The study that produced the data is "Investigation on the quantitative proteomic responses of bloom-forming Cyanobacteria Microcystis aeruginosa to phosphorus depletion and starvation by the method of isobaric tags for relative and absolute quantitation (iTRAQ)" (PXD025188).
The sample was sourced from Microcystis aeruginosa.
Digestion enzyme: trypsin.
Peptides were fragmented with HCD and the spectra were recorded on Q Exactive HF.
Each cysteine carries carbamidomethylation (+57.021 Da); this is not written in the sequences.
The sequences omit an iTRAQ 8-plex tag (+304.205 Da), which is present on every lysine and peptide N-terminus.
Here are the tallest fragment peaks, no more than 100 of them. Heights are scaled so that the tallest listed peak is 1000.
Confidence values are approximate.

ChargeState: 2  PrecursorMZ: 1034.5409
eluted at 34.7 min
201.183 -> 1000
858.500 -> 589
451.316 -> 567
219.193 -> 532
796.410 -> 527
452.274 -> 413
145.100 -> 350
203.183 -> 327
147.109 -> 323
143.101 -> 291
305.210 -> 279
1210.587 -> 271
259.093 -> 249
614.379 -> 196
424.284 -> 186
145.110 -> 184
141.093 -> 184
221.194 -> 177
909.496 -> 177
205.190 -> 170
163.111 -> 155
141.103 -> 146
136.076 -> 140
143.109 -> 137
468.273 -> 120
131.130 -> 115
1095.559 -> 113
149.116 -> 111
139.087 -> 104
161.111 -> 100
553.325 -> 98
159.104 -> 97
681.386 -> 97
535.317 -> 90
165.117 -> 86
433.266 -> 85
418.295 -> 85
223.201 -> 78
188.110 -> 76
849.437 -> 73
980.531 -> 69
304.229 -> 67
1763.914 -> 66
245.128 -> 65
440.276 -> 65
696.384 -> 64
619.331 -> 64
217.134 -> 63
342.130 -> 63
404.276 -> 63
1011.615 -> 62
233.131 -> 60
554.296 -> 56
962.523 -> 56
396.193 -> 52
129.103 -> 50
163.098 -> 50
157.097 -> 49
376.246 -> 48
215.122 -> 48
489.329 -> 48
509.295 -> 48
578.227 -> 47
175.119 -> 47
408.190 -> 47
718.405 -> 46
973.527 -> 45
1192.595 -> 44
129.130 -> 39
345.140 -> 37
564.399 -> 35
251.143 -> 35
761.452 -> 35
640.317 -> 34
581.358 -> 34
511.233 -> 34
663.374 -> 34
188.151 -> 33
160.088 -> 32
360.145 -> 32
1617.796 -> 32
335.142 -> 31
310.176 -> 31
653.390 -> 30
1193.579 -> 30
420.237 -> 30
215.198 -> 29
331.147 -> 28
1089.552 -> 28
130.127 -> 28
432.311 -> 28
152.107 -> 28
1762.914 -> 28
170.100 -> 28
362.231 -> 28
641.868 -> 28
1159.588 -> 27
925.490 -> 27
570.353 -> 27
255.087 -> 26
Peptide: FTQDIADDPFYK 99%
Bonds covered: 10 of 11
Source protein: Delta 9 acyl-lipid desaturase (desC, B0JWW8)
Location: 138-149
Species: Microcystis aeruginosa
Peak identities: 451.32 is y1 | 614.38 is y2 | 761.45 is y3 | 858.50 is y4 | 973.53 is y5 | 1159.59 is y7 | 553.33 is b2 | 681.39 is b3 | 796.41 is b4 | 909.50 is b5 | 980.53 is b6 | 1095.56 is b7 | 1210.59 is b8 | 535.32 is b2-H2O | 663.37 is b3-H2O | 962.52 is b6-H2O | 424.28 is a1 | 653.39 is a3 | 345.14 is internal TQD | 408.19 is internal PFY | 136.08 is Y immonium | 305.21 is cleaved tag